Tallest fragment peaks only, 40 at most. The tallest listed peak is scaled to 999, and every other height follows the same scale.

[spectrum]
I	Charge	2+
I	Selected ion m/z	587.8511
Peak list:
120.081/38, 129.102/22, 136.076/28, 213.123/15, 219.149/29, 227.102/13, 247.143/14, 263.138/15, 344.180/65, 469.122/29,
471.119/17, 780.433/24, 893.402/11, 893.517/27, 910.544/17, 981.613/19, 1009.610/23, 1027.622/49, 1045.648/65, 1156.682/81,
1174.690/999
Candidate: ELRRELLVF (highly likely)
Mods: none; Mass error: +0.6 ppm; Protein match: Zinc finger BED domain-containing protein 5 (ZBED5, Q49AG3); Residues: 446-454
Labelled peaks: immonium F = 120.081, y2-H2O = 247.143, b6-NH3 = 780.433, b7-NH3 = 893.517, b7 = 910.544, b8 = 1009.610, y8-H2O = 1027.622, y8 = 1045.648, precursor = 1174.690

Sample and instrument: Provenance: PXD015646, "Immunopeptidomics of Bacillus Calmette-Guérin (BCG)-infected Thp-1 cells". The sample: organism: Homo sapiens infected with Mycobacterium bovis BCG; strain: THP-1; material: macrophage-like cells (PMA-differentiated); treatment: infection with BCG-GFP; extract: HLA class I-bound peptides (W6/32 immunoprecipitation); fraction: pooled odd HPLC fractions. No protease was added before measurement. The instrument in this experiment was Orbitrap Fusion Lumos.